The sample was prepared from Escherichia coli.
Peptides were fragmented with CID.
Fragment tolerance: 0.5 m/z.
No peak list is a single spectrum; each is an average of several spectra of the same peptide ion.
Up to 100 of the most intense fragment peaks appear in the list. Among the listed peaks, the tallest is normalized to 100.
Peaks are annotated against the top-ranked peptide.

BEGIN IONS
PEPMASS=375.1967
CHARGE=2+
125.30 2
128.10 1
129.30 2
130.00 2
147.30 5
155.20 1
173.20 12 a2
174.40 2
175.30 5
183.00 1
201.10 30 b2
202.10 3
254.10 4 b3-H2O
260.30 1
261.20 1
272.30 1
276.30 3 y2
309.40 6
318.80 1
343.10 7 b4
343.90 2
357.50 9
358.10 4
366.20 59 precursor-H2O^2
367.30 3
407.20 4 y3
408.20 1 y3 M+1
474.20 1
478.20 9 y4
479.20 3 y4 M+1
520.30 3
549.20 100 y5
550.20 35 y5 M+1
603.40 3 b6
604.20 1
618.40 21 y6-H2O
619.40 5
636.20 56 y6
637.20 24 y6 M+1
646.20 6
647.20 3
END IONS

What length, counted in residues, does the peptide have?
The peptide is 7 residues long.

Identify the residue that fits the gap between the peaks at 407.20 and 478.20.
A gap of 71.00 fits alanine (A), residue mass 71.04.

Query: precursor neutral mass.
The expression (m/z − 1.00728) × 2 evaluates to 748.379 Da.

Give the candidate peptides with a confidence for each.
ISAAMEK
Confidence in the match: 99%

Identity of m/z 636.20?
m/z 636.20 represents y6, namely the last 6 residues (SAAMEK), charge 1+.

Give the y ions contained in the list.
y2, y3, y4, y5 and y6.